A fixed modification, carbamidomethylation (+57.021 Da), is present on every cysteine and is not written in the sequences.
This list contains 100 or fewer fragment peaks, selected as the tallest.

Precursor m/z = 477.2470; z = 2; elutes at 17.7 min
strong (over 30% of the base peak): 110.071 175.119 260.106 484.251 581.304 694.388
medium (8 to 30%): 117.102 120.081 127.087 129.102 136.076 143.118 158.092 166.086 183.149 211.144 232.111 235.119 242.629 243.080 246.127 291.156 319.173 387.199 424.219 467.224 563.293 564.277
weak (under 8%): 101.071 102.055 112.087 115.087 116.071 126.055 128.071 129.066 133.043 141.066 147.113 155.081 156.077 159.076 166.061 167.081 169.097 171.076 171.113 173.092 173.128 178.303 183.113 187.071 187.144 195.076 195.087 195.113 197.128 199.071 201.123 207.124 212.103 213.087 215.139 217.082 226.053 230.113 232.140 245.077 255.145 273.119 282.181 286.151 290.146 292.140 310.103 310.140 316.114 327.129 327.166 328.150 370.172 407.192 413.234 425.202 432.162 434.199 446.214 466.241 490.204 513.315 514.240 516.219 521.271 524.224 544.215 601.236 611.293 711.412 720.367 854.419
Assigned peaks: 175.119 y1 +R; 290.146 y2 +D; 387.199 y3 +P; 484.251 y4 +P; 242.629 y4++; 581.304 y5 +P; 291.156 y5++; 694.388 y6 +L; 854.419 y7 +C; 260.106 b2 +VC; 158.092 y1-NH3; 273.119 y2-NH3; 370.172 y3-NH3; 466.241 y4-H2O; 467.224 y4-NH3; 563.293 y5-H2O; 564.277 y5-NH3; 232.111 a2; 183.149 internal-LP-CO; 195.113 internal-PP; 211.144 internal-LP; 213.087 internal-PD; 310.140 internal-PPD; 407.192 internal-PPPD; 112.087 imm(R-NH3); 133.043 imm(C(cam))
Candidates: {"VCLPPPDR": "secure, 99%"}
Monoisotopic mass: 952.4800 Da
Precursor error: -0.6 ppm
Intensity explained: 52%
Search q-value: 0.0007
Neutral mass: 952.479 Da
Residues the ladder does not order: none

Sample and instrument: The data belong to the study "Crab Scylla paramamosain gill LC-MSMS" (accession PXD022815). Species of origin: Scylla paramamosain. The proteins underwent trypsin digestion. The instrument was Orbitrap Fusion Lumos, and the fragmentation method was HCD.